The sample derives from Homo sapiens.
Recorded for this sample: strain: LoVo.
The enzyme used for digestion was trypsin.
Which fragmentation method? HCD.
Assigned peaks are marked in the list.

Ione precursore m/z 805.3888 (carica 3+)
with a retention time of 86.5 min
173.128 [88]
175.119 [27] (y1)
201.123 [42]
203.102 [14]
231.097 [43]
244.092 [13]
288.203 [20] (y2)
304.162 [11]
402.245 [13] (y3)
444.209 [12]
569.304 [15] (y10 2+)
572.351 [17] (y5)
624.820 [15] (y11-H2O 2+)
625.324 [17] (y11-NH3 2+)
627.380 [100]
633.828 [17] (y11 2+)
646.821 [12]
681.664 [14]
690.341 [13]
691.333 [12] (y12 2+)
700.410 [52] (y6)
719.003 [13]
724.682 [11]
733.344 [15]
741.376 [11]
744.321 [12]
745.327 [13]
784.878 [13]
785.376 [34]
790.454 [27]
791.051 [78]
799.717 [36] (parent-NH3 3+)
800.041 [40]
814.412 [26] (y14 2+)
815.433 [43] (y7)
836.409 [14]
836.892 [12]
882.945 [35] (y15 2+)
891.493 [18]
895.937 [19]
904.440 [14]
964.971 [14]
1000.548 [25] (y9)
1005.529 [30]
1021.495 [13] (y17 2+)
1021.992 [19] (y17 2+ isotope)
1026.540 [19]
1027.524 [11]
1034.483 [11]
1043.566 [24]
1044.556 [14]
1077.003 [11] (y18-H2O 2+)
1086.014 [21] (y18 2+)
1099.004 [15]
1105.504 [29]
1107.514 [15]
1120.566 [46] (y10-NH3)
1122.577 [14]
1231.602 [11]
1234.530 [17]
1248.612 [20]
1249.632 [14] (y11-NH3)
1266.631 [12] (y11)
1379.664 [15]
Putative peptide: [+43.0058]-SLENYHFVDEHGKDQGINIR
Certainty: firm
Modified residues: carbamylation on the N-terminus | Chemical formula: C104H156N32O35 | Monoisotopic mass: 2413.1411 Da | Bond coverage: 14 of 19 | Species: Homo sapiens | Observed mass: 2413.145 Da | Order not shown by the fragments: S1-L2, N4-Y5, F7-V8, G12-K13, G16-I17